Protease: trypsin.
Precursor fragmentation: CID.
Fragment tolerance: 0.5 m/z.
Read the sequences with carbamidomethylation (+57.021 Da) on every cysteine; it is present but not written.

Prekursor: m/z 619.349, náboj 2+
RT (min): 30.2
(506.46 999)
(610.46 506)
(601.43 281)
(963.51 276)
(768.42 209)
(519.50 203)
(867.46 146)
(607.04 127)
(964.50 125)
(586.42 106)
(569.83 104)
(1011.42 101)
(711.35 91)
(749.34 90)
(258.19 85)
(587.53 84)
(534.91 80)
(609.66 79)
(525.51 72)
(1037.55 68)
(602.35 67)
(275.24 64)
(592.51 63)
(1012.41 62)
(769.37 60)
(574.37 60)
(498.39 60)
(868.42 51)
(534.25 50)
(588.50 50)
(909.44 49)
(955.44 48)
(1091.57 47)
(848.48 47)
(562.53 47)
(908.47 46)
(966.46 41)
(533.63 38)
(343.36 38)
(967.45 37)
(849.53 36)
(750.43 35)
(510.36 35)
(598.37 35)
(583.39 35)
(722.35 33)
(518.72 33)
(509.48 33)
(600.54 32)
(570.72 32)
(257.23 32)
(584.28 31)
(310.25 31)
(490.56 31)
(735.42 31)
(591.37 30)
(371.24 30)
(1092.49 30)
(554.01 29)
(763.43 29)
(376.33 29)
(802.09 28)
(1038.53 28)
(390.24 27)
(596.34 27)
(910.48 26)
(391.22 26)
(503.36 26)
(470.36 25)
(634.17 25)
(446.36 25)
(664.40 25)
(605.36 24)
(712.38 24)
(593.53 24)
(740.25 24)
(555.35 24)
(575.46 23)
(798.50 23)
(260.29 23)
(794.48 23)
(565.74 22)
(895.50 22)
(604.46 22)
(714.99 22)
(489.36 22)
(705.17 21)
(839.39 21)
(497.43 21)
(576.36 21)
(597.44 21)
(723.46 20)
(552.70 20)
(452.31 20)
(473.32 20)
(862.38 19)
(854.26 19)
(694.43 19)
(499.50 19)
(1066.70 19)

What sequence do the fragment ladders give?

The uncharged mass of the precursor at m/z 619.349 (2+) is 1236.683 Da.

Take water plus a proton (19.018) as the start and read the y series from the C-terminus:
y2 275.24: +256.22 = perhaps K/Q + K/Q
y3 390.24: +115.00 = D
y4 503.36: +113.12 = L/I
y5 574.37: +71.01 = A
y6 711.35: +136.98 = H
y7 768.42: +57.07 = G
y8 867.46: +99.04 = V
y10 1037.55: +170.09 = possibly A + V, or G + L/I (order not shown)
Delta (MH+ - last y): 200.14 = possibly A + E, or L/I + S, or T + V (order not shown)

Reading the b ions from the N-terminus, with a proton (1.007) as the start:
b ion 258.19: +257.18 = possibly A + W, or C(+57.02) + P, or E + K/Q, or R + T (order not shown)
b ion 371.24: +113.05 = L/I
b ion 470.36: +99.12 = V
b ion 664.40: +194.04 = possibly G + H, or P + P (order not shown)
b ion 735.42: +71.02 = A
b ion 848.48: +113.06 = L/I
b ion 963.51: +115.03 = D
b ion 1091.57: +128.06 = K/Q
Last b ion to whole peptide (MH+, less water): 128.11 = K/Q

Given the precursor mass, the b ion at 258.19 and the y ion at 1037.55 break bonds that are 57.04 apart: G

Reading, N- to C-terminus: [200.14]GLVGHALD(K/Q)(K/Q) (unresolved stretches are given as masses). L stands for leucine or isoleucine, which have the same mass.

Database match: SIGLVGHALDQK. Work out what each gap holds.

200.14 Da is SI, whose residues add up to 200.116.
The peptide's calculated mass is 1236.683 Da.

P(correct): 99%
Explained peaks: b3 = 258.19, y2 = 275.24, b4 = 371.24, y3 = 390.24, b5-H2O = 452.31, b5 = 470.36, y4 = 503.36, y10^2 = 519.50, y5 = 574.37, y5+i = 575.46, prec-H2O^2 = 610.46, b7 = 664.40, y6 = 711.35, y6+i = 712.38, b8 = 735.42, y7 = 768.42, y7+i = 769.37, b9 = 848.48, y8 = 867.46, y8+i = 868.42, b10 = 963.51, b10+i = 964.50, y10 = 1037.55, y10+i = 1038.53, b11 = 1091.57, b11+i = 1092.49